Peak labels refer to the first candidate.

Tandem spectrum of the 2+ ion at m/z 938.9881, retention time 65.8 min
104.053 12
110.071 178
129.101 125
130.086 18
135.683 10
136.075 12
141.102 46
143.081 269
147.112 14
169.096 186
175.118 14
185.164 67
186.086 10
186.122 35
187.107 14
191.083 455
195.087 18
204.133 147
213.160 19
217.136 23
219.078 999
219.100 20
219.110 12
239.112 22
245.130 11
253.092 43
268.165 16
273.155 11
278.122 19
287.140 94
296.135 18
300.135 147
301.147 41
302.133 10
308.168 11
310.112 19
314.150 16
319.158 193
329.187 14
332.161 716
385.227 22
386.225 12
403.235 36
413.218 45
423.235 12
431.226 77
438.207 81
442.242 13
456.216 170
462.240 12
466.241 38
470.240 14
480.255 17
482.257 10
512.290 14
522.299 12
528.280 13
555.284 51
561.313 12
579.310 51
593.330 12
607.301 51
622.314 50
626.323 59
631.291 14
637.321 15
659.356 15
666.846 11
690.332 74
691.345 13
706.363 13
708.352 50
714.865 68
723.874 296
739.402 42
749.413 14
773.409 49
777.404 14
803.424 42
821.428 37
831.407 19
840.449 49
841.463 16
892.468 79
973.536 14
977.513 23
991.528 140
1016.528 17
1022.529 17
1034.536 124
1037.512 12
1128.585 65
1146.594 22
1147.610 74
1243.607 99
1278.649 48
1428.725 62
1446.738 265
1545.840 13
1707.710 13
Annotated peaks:
  147.112 y1 +K
  204.133 y2 +G
  319.158 y3 +N(deam)
  456.216 y4 +H
  555.284 y5 +V
  626.323 y6 +A
  739.402 y7 +I
  840.449 y8 +T
  977.513 y9 +H
  1034.536 y10 +G
  1147.610 y11 +L
  1278.649 y12 +M
  1446.738 y14 +PA
  723.874 y14 2+
  773.409 y15 2+ +V
  219.078 b2 +SM
  332.161 b3 +I
  431.226 b4 +V
  528.280 b5 +P
  1037.512 b10
  129.101 y1-H2O
  130.086 y1-NH3
  186.122 y2-H2O
  187.107 y2-NH3
  301.147 y3-H2O
  302.133 y3-NH3
  438.207 y4-H2O
  480.255 y9-H2O 2+
  1016.528 y10-H2O
  1428.725 y14-H2O
  714.865 y14-H2O 2+
  821.428 y16-NH3 2+
  314.150 b3-H2O
  413.218 b4-H2O
  191.083 a2
  403.235 a4
  141.102 internal PA-CO
  169.096 internal PA
  185.164 internal IV-CO
  195.087 internal GH
  213.160 internal IV
  217.136 internal MI-CO
  239.112 internal HT
  245.130 internal MI
  253.092 internal HN(deam)
  268.165 internal VPA
  278.122 internal GHT-H2O
  296.135 internal GHT
  300.135 internal PAM
  308.168 internal LGH
  310.112 internal HN(deam)G
  470.240 internal PAMLG
  607.301 internal PAMLGH
  104.053 Imm-M
  110.071 Imm-H
Top candidate: SMIVPAMLGHTIAVHN(deam)GK (0.99)
Precursor error: -4.4 ppm
Backbone bonds with an ion: 16 of 17
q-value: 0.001
Protein: Small ribosomal subunit protein uS19 (rpsS, Q9L0D6)
Position in protein: 38-55
Observed mass: 1875.962 Da
Residues the ladder does not order: S1-M2

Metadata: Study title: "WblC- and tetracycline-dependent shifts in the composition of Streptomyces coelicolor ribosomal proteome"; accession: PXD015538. Taxon: Streptomyces coelicolor A3(2). YEME cultures treated with 0.25 µg/ml tetracycline for 2 h; 70S ribosomes purified by sucrose gradient, urea denatured, reduced, alkylated, trypsin digested, C18 cleaned; nanoLC C18 100 min gradient, Q Exactive HCD, label-free quantification in MaxQuant. Recorded for this sample: strain: A3(2); material: 70S ribosome fraction; genotype: wild type; treatment: untreated. Proteins were proteolysed with trypsin. The mass spectrometer used was Q Exactive, with HCD as the fragmentation method.